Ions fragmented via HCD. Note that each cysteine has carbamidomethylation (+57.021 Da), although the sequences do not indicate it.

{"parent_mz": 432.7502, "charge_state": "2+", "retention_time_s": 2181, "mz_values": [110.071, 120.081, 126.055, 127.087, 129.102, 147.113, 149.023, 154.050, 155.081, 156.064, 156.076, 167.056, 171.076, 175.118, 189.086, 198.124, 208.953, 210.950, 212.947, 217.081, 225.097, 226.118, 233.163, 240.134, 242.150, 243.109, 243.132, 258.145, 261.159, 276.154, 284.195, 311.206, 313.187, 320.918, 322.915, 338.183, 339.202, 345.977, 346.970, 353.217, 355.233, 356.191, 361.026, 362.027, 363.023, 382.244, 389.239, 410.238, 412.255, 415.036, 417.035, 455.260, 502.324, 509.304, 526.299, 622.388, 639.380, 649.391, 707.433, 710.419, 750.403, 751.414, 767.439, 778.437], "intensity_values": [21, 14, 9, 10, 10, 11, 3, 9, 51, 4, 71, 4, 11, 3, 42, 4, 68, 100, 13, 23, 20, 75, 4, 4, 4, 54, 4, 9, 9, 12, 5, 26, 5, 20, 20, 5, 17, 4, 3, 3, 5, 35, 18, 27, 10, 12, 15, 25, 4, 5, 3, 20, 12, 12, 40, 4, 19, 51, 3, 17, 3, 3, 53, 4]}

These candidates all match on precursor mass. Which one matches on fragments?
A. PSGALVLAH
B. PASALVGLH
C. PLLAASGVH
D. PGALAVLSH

Option D, PGALAVLSH. The b and y ion matches total 2 for A, 2 for B, 2 for C and 14 for D.

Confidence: 99%
Fragment ions: 110.071 = immonium H; 127.087 = a2+; 155.081 = b2+; 156.076 = y1+; 198.124 = a3+; 225.097 = y2-H2O+; 226.118 = b3+; 242.150 = internal-GAL; 243.109 = y2+; 284.195 = internal-LAV; 311.206 = a4+; 313.187 = internal-GALA; 338.183 = y3-H2O+; 339.202 = b4+; 355.233 = internal-ALAV; 356.191 = y3+; 382.244 = a5+; 410.238 = b5+; 455.260 = y4+; 509.304 = b6+; 526.299 = y5+; 622.388 = b7+; 639.380 = y6+; 710.419 = y7+; 767.439 = y8+